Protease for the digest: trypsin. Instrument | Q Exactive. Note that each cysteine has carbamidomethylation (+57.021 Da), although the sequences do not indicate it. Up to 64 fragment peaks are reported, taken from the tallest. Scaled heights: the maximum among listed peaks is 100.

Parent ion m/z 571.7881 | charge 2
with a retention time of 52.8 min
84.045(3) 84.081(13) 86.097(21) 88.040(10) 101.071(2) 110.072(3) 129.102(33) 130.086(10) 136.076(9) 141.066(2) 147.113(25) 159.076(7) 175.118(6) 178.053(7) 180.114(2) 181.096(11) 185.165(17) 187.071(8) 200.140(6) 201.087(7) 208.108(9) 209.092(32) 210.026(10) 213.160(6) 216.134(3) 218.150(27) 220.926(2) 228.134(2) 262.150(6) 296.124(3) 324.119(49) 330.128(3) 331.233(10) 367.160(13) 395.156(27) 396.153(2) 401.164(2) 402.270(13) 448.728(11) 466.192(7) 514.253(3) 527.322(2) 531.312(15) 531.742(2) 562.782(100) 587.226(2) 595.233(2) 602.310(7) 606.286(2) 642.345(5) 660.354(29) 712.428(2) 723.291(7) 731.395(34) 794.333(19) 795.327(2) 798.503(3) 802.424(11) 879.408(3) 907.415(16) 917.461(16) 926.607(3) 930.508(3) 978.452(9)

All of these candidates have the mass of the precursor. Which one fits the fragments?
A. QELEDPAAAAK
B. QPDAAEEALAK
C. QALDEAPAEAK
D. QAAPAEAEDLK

It's B: QPDAAEEALAK.

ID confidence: 0.99
Marked peaks: 562.782: precursor-H2O 2+ | 324.119: b3-NH3 | 731.395: y7 | 129.102: y1-H2O | 209.092: b2-NH3 | 660.354: y6 | 218.150: y2 | 395.156: b4-NH3 | 147.113: y1 | 86.097: imm(L/I) | 794.333: b8-H2O | 917.461: y9 | 907.415: b9-H2O | 531.312: y5 | 402.270: y4 | 84.081: imm(K-NH3) | 802.424: y8 | 88.040: imm(D) | 331.233: y3 | 130.086: y1-NH3 | 978.452: b10-H2O | 208.108: b2-H2O | 187.071: internal DA | 201.087: internal AE | 159.076: internal DA-CO | 466.192: b5-NH3 | 723.291: b7-H2O | 200.140: y2-H2O | 642.345: y6-H2O | 330.128: internal AEE | 84.045: imm(E-H2O) | 401.164: internal AAEE | 595.233: b6-NH3 | 101.071: a1